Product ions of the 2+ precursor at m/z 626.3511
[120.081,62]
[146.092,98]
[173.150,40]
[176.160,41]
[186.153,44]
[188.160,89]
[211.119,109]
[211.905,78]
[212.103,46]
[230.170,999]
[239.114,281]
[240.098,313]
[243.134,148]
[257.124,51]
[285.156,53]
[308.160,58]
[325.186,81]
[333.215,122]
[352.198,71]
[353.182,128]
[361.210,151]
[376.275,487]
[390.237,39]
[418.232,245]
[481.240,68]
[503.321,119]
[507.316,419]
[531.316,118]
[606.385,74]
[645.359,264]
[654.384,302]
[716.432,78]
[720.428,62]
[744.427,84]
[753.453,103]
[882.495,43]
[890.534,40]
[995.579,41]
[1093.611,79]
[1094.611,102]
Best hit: QQLEVFMK[TMT6plex] (confident)
Mods: a TMT 6/10/11-plex tag on K8
Molecular formula: C54[13C]4H95N12[15N]O15S
Monoisotopic mass: 1250.6896 Da
Cleavages seen: 6 of 7
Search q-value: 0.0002
Neutral mass: 1250.688 Da
Order taken from the database: none
Fragment assignments: intact tag = 230.170, y1 = 376.275, y2 = 507.316, b2-NH3 = 240.098, y3 = 654.384, b2-H2O = 239.114, int. LE = 243.134, b3-NH3 = 353.182, y4 = 753.453, b3-H2O = 352.198, b4-H2O = 481.240, imm(F) = 120.081, b2 = 257.124, y5 = 882.495, y6 = 995.579

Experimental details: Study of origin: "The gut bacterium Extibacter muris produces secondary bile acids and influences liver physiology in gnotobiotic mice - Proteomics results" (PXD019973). Organism: Mus musculus. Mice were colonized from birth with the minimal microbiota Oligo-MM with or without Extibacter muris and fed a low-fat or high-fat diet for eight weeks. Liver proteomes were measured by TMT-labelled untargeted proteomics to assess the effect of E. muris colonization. Experimental condition: material: liver. Digestion was done with trypsin. MS instrument: Q Exactive HF.